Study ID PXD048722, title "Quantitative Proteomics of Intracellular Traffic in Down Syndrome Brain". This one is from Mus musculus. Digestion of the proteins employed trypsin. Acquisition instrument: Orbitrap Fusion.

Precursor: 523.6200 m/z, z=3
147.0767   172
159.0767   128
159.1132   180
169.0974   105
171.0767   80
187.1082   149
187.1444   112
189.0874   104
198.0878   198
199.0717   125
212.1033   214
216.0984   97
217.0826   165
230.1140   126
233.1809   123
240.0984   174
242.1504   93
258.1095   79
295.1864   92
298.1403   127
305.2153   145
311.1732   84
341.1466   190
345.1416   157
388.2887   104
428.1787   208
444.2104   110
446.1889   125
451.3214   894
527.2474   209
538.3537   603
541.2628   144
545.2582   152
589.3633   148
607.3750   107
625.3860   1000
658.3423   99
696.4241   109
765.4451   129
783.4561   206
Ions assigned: {"159.0767": "int. SA", "159.1132": "a2", "169.0974": "b2-18", "187.1082": "b2", "189.0874": "int. SE-28", "198.0878": "int. QS-18", "199.0717": "int. SE-18", "212.1033": "int. QT-18", "216.0984": "int. QS", "217.0826": "int. SE", "230.1140": "int. QT", "240.0984": "int. EQ-18", "242.1504": "int. LQ", "258.1095": "int. EQ", "298.1403": "b3-18", "305.2153": "tag ion", "345.1416": "int. SEQ", "444.2104": "b4", "446.1889": "int. SEQT", "451.3214": "y1", "527.2474": "b5-18", "538.3537": "y2", "545.2582": "b5", "607.3750": "y3-18", "625.3860": "y3", "658.3423": "b6", "696.4241": "y4", "765.4451": "y5-18", "783.4561": "y5"}
Peptide call: VSEQTLQSASSK(tmtpro)
Posterior probability: 0.99
Other possibilities: nothing close
Modified residues: a TMTpro tag on K12; Mass error: +0.2 ppm; Share of listed intensity explained: 81%; Cleavages seen: 9 of 11; Source protein: Synaptojanin-1 (Synj1, Q8CHC4); Precursor neutral mass: 1567.838 Da